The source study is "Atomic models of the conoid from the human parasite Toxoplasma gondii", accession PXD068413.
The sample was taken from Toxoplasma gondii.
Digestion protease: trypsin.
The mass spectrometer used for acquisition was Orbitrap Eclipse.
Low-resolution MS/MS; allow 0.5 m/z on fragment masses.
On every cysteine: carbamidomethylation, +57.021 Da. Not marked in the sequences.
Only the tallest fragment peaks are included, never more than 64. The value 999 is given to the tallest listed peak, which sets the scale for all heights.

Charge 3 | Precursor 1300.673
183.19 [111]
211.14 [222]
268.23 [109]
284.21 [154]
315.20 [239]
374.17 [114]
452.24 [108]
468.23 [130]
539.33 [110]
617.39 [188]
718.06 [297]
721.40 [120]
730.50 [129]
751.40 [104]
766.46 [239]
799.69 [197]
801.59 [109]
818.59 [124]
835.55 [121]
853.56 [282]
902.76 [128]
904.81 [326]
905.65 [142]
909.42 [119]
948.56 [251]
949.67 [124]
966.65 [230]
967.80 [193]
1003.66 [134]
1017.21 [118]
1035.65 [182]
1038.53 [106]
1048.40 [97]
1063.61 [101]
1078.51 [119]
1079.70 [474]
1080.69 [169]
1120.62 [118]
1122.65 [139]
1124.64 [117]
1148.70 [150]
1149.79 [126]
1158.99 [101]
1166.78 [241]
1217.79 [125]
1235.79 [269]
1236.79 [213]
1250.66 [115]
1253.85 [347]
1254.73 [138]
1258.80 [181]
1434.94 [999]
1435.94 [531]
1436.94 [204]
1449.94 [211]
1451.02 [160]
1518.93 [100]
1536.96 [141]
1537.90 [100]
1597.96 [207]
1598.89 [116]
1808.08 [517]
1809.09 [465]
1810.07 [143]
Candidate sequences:
1. TGGVHSNLSLLSSPVSPTSLSAPLYPSQSSFALSSQPAK (prob. 99%)
Elemental formula: C172H275N45O58
Matched intensity: 72%
Bond coverage: 20 of 38
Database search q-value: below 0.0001
Protein match: Mitochondrial inner membrane translocase subunit TIM17, putative (TGME49_214150, A0A125YMS9)
Location: 12-50
Explained peaks:
617.39,y6+
730.50,y7+
801.59,y8+
948.56,y9+
1035.65,y10+
1122.65,y11+
1250.66,y12+
1434.94,y14+
718.06,y14++
1597.96,y15+
799.69,y15++
1808.08,y17+
904.81,y17++
452.24,b5+
539.33,b6+
766.46,b8+
853.56,b9+
966.65,b10+
1079.70,b11+
1166.78,b12+
1253.85,b13+
1449.94,b15+
1536.96,b16+
835.55,b9-H2O+
1148.70,b12-H2O+
1235.79,b13-H2O+
1518.93,b16-H2O+
902.76,b19-H2O++
315.20,y3+ or b4+
949.67,y9+ isotope
1080.69,b11+ isotope
1149.79,b12-H2O+ isotope
1254.73,b13+ isotope
1435.94,y14+ isotope
1451.02,b15+ isotope
1537.90,b16+ isotope
1598.89,y15+ isotope
1809.09,y17+ isotope